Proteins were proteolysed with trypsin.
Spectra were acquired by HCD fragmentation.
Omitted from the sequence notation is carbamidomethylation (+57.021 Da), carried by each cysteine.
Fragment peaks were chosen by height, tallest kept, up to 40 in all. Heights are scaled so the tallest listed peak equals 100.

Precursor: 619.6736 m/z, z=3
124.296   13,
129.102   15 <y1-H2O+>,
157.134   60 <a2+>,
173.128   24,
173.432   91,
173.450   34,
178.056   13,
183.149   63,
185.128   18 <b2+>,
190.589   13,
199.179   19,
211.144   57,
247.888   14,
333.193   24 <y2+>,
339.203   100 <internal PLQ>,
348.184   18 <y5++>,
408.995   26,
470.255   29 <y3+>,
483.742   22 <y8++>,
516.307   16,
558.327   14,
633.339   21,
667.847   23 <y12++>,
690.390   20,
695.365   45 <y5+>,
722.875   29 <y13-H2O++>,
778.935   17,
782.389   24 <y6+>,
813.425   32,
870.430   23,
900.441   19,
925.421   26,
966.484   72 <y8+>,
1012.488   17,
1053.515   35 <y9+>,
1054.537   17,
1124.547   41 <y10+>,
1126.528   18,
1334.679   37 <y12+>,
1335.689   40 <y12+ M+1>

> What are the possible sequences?
ALPLQPLASPSSPQHWK
ID confidence: firm

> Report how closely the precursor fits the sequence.
Error +2.4 ppm vs. calculated m/z 619.6721.